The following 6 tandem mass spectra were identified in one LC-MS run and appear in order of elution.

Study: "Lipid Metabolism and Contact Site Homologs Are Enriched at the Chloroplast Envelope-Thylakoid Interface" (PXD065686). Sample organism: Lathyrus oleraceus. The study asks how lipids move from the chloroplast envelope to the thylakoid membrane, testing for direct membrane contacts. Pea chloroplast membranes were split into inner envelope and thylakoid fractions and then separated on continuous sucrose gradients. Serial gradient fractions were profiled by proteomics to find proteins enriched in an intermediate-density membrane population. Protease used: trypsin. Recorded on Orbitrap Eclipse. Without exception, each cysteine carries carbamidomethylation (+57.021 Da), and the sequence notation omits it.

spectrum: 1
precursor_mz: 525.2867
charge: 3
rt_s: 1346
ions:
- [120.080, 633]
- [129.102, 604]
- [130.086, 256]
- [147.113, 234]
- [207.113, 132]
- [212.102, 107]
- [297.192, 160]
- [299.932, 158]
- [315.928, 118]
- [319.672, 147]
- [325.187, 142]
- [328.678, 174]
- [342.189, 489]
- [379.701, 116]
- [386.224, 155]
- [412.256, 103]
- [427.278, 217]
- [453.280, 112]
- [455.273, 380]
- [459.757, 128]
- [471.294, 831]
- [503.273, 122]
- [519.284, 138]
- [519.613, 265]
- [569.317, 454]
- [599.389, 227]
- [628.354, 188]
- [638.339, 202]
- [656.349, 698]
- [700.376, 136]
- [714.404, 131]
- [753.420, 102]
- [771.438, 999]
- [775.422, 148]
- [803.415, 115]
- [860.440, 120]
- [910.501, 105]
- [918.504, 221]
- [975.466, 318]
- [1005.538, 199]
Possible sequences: {"RGQINSFGDKPGGLK": 0.99}
Modified residues: none
Chemical formula: C68H112N22O21
Bond coverage: 9 of 14
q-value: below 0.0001
Species: Pisum sativum
Ion assignments: 120.080 -> imm F, 129.102 -> y1-18, 130.086 -> y1-17, 147.113 -> y1, 212.102 -> int PGG, 319.672 -> b6-18^2, 325.187 -> int PGGL, 328.678 -> b6^2, 342.189 -> b3, 386.224 -> y8^2, 427.278 -> a4, 455.273 -> b4, 459.757 -> y9^2, 471.294 -> y5, 503.273 -> y10^2, 519.284 -> parent-18^3, 519.613 -> parent-17^3, 569.317 -> b5, 599.389 -> y6, 628.354 -> a6, 638.339 -> b6-18, 656.349 -> b6, 700.376 -> y14-18^2, 753.420 -> y8-18, 771.438 -> y8, 775.422 -> a7, 803.415 -> b7, 860.440 -> b8, 918.504 -> y9, 975.466 -> b9, 1005.538 -> y10

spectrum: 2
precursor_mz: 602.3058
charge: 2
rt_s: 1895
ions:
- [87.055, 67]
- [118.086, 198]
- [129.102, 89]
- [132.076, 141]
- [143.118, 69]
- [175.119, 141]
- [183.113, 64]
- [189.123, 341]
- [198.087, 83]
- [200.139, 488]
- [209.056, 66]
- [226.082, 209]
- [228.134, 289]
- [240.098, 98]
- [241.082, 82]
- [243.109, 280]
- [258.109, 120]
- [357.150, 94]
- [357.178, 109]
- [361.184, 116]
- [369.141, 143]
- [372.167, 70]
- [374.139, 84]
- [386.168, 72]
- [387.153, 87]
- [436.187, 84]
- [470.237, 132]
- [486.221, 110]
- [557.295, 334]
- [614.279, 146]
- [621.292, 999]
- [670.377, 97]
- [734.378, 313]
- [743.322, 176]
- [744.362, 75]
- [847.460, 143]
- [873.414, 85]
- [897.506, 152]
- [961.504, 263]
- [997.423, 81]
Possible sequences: {"NQNLLPM[Oxidation]ETK": 0.90}
Modified residues: oxidation on M7
Chemical formula: C50H86N14O18S
Bond coverage: 4 of 9
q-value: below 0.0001
Species: Pisum sativum
Ion assignments: 87.055 -> a1, 129.102 -> y1-18, 226.082 -> b2-17, 243.109 -> b2, 357.150 -> b3, 374.139 -> int PM[Oxidation]E, 470.237 -> b4, 557.295 -> y5-64, 621.292 -> y5, 670.377 -> y6-64, 734.378 -> y6, 847.460 -> y7, 897.506 -> y8-64, 961.504 -> y8
Apparently also in the isolation window: NLEEQEQGSAV (2+), giving 118.086 -> y1, 189.123 -> y2, 228.134 -> b2, 357.178 -> b3, 486.221 -> b4, 614.279 -> b5, 743.322 -> b6

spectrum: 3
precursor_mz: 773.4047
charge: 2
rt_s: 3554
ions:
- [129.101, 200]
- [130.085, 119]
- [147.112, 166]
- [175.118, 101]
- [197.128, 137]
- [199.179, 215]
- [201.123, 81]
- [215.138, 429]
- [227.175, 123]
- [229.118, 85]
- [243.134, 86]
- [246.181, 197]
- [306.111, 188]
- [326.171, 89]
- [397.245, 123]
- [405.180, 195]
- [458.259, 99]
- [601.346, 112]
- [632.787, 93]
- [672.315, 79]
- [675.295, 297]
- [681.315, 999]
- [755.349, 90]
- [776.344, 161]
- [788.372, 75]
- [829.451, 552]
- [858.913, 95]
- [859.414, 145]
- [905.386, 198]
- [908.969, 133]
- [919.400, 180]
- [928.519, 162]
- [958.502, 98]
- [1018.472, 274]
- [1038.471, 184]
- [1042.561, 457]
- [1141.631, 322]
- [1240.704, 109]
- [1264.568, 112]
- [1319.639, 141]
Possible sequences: {"SAM[Oxidation]VVNVGAEGNIIR": 0.90}
Modified residues: oxidation on M3
Chemical formula: C64H112N20O22S
Bond coverage: 6 of 14
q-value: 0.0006
Species: Pisum sativum
Ion assignments: 175.118 -> y1, 306.111 -> b3, 405.180 -> b4, 829.451 -> y8, 928.519 -> y9, 1042.561 -> y10, 1141.631 -> y11, 1240.704 -> y12

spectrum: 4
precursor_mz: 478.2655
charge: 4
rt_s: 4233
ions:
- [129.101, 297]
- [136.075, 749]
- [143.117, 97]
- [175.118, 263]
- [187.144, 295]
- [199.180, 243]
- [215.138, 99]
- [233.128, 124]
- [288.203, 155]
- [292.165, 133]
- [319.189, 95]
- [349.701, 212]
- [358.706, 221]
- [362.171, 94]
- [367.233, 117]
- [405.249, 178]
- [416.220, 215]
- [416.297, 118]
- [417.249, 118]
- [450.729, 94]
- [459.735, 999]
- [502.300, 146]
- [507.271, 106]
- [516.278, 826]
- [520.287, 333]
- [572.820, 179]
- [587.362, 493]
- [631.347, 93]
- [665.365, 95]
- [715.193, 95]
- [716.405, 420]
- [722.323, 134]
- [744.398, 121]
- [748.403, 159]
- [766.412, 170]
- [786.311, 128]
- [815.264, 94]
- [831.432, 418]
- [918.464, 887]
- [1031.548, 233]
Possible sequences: {"YKLPYTLLSDEGNKIR": 0.99}
Modified residues: none
Chemical formula: C87H140N22O26
Bond coverage: 13 of 15
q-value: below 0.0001
Species: Pisum sativum
Ion assignments: 136.075 -> imm Y, 175.118 -> y1, 187.144 -> int TL-28, 215.138 -> int TL, 288.203 -> y2, 292.165 -> b2, 349.701 -> y6-18^2, 358.706 -> y6^2, 362.171 -> int PYT, 405.249 -> b3, 416.220 -> y7^2, 416.297 -> y3, 450.729 -> y8-18^2, 459.735 -> y8^2, 502.300 -> b4, 507.271 -> y9-18^2, 516.278 -> y9^2, 572.820 -> y10^2, 587.362 -> y5, 665.365 -> b5, 716.405 -> y6, 744.398 -> y13-18^2, 748.403 -> b6-18, 766.412 -> b6, 831.432 -> y7, 918.464 -> y8, 1031.548 -> y9

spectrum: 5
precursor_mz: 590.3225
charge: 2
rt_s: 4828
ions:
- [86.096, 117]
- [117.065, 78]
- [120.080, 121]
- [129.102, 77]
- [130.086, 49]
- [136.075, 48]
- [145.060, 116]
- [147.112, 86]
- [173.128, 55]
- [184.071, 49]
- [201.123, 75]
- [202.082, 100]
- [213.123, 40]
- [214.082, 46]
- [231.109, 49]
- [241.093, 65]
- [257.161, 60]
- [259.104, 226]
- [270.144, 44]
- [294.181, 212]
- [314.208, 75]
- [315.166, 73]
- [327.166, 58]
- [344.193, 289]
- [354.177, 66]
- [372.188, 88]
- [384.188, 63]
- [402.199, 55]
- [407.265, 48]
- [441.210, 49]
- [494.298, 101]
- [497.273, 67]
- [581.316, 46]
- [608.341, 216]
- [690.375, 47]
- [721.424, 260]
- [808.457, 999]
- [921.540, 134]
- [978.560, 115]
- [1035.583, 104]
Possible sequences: {"SGGGLSLNSIFK": 0.99}
Modified residues: none
Chemical formula: C52H86N14O17
Bond coverage: 10 of 11
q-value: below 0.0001
Species: Pisum sativum
Ion assignments: 86.096 -> imm L/I, 117.065 -> a2, 120.080 -> imm F, 129.102 -> y1-18, 130.086 -> y1-17, 145.060 -> b2, 147.112 -> y1, 173.128 -> int LS-28, 184.071 -> b3-18, 201.123 -> int LS, 202.082 -> b3, 231.109 -> a4, 241.093 -> b4-18, 259.104 -> b4, 294.181 -> y2, 314.208 -> int LSL, 315.166 -> int SLN, 344.193 -> a5, 354.177 -> b5-18, 372.188 -> b5, 402.199 -> int SLNS, 407.265 -> y3, 441.210 -> b6-18, 494.298 -> y4, 581.316 -> parent-18^2, 608.341 -> y5, 721.424 -> y6, 808.457 -> y7, 921.540 -> y8, 978.560 -> y9, 1035.583 -> y10

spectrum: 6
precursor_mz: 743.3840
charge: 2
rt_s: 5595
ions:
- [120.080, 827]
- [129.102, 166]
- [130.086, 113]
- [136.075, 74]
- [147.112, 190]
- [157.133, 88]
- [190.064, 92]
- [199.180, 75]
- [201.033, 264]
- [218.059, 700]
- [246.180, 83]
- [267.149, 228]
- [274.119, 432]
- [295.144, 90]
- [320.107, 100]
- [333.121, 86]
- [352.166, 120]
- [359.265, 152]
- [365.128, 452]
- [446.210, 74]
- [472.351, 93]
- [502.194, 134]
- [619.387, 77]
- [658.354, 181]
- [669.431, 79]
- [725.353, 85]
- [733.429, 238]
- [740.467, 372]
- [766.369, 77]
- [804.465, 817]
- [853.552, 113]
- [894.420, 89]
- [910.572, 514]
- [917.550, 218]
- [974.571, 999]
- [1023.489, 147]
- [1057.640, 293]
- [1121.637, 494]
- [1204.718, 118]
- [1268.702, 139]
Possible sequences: {"GCFFGIANM[Oxidation]ILVK": 0.99}
Modified residues: oxidation on M9
Chemical formula: C68H108N16O17S2
Bond coverage: 11 of 12
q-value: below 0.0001
Species: Pisum sativum
Ion assignments: 120.080 -> imm F, 129.102 -> y1-18, 130.086 -> y1-17, 147.112 -> y1, 190.064 -> a2, 218.059 -> b2, 246.180 -> y2, 267.149 -> int FF-28, 295.144 -> int FF, 333.121 -> int ANM[Oxidation], 352.166 -> int FFG, 359.265 -> y3, 365.128 -> b3, 446.210 -> int IANM[Oxidation], 472.351 -> y4, 619.387 -> y5, 669.431 -> y6-64, 733.429 -> y6, 740.467 -> y7-64, 804.465 -> y7, 853.552 -> y8-64, 910.572 -> y9-64, 917.550 -> y8, 974.571 -> y9, 1057.640 -> y10-64, 1121.637 -> y10, 1268.702 -> y11